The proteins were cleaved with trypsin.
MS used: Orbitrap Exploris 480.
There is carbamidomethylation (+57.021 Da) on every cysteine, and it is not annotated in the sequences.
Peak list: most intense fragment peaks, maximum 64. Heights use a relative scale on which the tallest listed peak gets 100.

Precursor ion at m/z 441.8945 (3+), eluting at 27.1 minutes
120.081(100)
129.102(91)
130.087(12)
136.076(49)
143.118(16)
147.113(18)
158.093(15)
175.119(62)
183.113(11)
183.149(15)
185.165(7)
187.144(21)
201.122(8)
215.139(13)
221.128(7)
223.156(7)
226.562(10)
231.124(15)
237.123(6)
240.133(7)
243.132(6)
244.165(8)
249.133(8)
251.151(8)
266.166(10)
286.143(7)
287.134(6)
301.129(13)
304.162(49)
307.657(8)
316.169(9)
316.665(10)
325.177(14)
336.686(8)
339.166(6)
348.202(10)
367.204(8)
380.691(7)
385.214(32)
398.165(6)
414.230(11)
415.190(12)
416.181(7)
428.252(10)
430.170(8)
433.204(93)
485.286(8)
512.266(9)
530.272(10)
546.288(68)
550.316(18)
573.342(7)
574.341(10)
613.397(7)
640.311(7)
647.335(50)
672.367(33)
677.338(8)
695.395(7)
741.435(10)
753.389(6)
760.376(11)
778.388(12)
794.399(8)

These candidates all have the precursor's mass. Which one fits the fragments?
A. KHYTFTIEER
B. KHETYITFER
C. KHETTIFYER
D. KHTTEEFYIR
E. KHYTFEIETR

Best fit: A
Matched b and y ions by option: 9 for A, 3 for B, 3 for C, 3 for D and 6 for E.

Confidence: 0.99
Explained peaks: imm F (120.081), y3 (433.204), y4 (546.288), y1 (175.119), y5 (647.335), imm Y (136.076), y2 (304.162), int(TI-CO) (187.144), y1-NH3 (158.093), int(TI) (215.139), int(HY) (301.129), y3-H2O (415.190), b6 (778.388), b6-H2O (760.376), b4 (530.272), b4-H2O (512.266), b5 (677.338), y6 (794.399), b2-NH3 (249.133), y3-NH3 (416.181), b6-H2O++ (380.691), int(IE) (243.132), y2-NH3 (287.134)